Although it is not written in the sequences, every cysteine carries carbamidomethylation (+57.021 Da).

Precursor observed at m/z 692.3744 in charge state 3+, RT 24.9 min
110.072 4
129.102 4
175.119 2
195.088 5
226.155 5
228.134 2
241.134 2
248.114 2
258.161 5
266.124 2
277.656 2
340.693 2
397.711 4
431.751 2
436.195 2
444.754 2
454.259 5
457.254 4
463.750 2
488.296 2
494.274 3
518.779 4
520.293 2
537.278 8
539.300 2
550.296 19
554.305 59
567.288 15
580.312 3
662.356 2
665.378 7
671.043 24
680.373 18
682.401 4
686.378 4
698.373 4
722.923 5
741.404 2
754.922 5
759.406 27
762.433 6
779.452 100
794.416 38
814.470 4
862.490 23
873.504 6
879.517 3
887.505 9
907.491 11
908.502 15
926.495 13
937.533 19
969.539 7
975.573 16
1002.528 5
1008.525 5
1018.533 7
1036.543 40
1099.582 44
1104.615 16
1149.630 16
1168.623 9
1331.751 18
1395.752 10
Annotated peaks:
110.072	Imm-H
175.119	y1
195.088	b2
226.155	int. PK
228.134	int. IN
248.114	b3-H2O
266.124	b3
277.656	y5 2+
340.693	b7 2+
397.711	b8 2+
431.751	y8-CH4SO 2+
436.195	b5-H2O
454.259	b9 2+
457.254	y4
463.750	y8 2+
518.779	b10 2+
520.293	y9 2+
537.278	y5-NH3
554.305	y5
567.288	b6
662.356	b7-H2O
665.378	y6-NH3
671.043	precursor-CH4SO 3+
680.373	b7
682.401	y6
686.378	precursor-H2O 3+
698.373	y12 2+
722.923	y13-CH4SO 2+
754.922	y13 2+
762.433	y7-NH3
779.452	y7
794.416	b8
862.490	y8-CH4SO
907.491	b9
926.495	y8
937.533	y18-CH4SO 2+
969.539	y18 2+
975.573	y9-CH4SO
1018.533	b10-H2O
1036.543	b10
1104.615	y10-CH4SO
1149.630	b11
1168.623	y10
1331.751	y12-CH4SO
1395.752	y12
Candidate sequences: {"HGATSIINLELM[Oxidation]PKPPANR": 0.99}
Modified residues: oxidation on M12
Formula: C90H151N27O27S
Calculated monoisotopic mass: 2074.0993 Da
Error: +1.0 ppm
Cleavages seen: 14 of 18
Observed mass: 2074.101 Da
Order taken from the database: T4-I6, P16-N18

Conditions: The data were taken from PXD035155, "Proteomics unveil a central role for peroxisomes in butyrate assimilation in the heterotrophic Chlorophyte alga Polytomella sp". Species: Polytomella sp. SAG 198.80. The sample: strain: SAG 198.80; material: cells; medium: HBP medium with butyrate (1 gC/L); time: exponential growth phase. Proteins were subjected to digestion with trypsin. The measurements were made on Q Exactive HF.